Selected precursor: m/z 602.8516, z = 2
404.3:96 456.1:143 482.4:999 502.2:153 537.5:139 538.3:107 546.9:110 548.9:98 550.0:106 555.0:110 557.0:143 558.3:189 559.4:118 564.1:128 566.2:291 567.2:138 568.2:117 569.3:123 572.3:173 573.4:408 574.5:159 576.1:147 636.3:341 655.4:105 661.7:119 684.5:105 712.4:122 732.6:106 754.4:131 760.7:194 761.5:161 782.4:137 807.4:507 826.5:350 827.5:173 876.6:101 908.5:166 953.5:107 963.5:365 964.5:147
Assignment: LQHGSILGFPK[Label:13C(6)15N(2)]
P(correct): 99%
Modifications: a heavy SILAC label on K11
Elemental formula: C50[13C]6H89N13[15N]2O14
Calculated mass: 1203.6855 Da
Precursor error: +2.6 ppm
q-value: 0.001
Measured neutral mass: 1203.689 Da
Residues whose order the peaks leave open: L1-Q2, G4-I6, G8-F9, P10-K11
Fragment annotation:
- y4, 456.1
- y5, 569.3
- y8, 826.5
- y9, 963.5
- y9²⁺, 482.4
- b6, 636.3
- b9, 953.5
- y8 M+1, 827.5
- y9 M+1, 964.5

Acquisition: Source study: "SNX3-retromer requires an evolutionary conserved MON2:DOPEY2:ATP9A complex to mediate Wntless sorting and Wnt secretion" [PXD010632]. The sample analysed here came from Homo sapiens. The peptides result from digestion with trypsin. Acquisition: CID on LTQ Orbitrap Velos. Expect fragment mass errors of up to 0.5 m/z.